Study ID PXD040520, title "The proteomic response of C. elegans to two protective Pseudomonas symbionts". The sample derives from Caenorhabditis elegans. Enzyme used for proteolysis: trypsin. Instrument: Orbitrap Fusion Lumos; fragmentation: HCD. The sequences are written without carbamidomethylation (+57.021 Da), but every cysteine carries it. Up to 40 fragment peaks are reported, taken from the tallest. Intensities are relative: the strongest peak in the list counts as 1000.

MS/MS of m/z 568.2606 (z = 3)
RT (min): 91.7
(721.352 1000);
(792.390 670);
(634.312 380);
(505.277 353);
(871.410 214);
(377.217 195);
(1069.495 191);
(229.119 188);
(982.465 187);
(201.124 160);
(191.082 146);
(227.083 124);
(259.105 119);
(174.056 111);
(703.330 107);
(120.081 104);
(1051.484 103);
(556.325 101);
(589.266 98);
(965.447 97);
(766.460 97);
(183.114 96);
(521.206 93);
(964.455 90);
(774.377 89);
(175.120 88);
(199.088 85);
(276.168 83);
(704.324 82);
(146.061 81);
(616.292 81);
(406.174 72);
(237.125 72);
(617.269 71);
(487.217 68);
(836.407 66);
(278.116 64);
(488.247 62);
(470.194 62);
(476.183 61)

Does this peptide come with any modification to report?
Yes. Modification entry: oxidation to kynurenine on W8.

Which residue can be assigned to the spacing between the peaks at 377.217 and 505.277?
The gap equals 128.060 and corresponds to glutamine (Q), which has a residue mass of 128.059.

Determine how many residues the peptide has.
Residue count: 15.

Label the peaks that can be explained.
175.120 y1
276.168 y2
377.217 y3
505.277 y4
721.352 y6
792.390 y7
982.465 y8
1069.495 y9
229.119 b2
487.217 b5
488.247 y4-NH3
704.324 y6-NH3
774.377 y7-H2O
964.455 y8-H2O
965.447 y8-NH3
1051.484 y9-H2O
470.194 b5-NH3
201.124 a2
259.105 SGN internal
278.116 SW[Trp->Kynurenin] internal
406.174 SGNF internal
120.081 immonium F

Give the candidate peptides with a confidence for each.
LDSGNFSW[Trp->Kynurenin]ASEQTTR - 0.90

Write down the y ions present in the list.
y1, y2, y3, y4, y6, y7, y8 and y9.